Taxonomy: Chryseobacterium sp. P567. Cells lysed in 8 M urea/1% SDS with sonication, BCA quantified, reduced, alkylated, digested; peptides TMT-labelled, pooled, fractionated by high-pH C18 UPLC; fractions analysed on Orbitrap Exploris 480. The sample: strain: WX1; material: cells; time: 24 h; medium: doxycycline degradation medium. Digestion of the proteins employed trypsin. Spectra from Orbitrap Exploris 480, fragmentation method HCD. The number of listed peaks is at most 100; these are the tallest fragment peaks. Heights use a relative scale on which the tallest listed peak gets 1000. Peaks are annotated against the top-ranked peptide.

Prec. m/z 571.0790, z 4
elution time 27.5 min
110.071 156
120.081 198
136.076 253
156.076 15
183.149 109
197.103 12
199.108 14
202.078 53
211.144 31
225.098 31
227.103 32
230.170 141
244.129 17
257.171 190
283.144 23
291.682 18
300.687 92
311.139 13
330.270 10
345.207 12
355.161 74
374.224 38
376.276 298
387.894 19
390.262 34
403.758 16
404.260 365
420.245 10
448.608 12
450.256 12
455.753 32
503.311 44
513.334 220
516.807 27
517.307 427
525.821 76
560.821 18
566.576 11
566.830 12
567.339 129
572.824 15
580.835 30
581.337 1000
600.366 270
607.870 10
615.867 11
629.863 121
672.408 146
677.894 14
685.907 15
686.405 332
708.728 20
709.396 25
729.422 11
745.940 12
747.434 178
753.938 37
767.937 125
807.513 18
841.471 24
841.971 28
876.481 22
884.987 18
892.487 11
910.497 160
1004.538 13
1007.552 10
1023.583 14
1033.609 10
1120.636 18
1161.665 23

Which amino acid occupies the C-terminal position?
K (lysine).

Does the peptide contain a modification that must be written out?
Yes, the peptide has a TMT 6/10/11-plex tag on the N-terminus, a TMT 6/10/11-plex tag on K3 and a TMT 6/10/11-plex tag on K13.

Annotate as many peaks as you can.
376.276 y1+ | 513.334 y2+ | 257.171 y2++ | 600.366 y3+ | 300.687 y3++ | 747.434 y4+ | 374.224 y4++ | 910.497 y5+ | 455.753 y5++ | 1023.583 y6+ | 1120.636 y7+ | 560.821 y7++ | 450.256 b2+ | 807.513 b3+ | 404.260 b3++ | 1033.609 b5+ | 517.307 b5++ | 1161.665 b6+ | 581.337 b6++ | 629.863 b7++ | 686.405 b8++ | 767.937 b9++ | 841.471 b10++ | 884.987 b11++ | 291.682 y3-H2O++ | 729.422 y4-H2O+ | 892.487 y5-H2O+ | 572.824 b6-NH3++ | 677.894 b8-NH3++ | 876.481 b11-NH3++ | 566.576 p-H2O++++ | 183.149 PI-CO internal | 197.103 SH-CO internal | 199.108 PE-CO internal | 211.144 PI internal | 225.098 SH internal | 227.103 PE internal | 283.144 YF-CO internal | 311.139 YF internal | 355.161 PEQ internal | 110.071 Imm-H | 120.081 Imm-F | 136.076 Imm-Y | 230.170 tag ion | 566.830 p-H2O++++ isotope | 841.971 b10++ isotope

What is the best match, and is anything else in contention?
1. [+229.1629]-GYK[+229.1629]PEQPIYFSHK[+229.1629] [0.99]

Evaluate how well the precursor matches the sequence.
That is an error of -0.3 ppm, since the calculated m/z is 571.0792.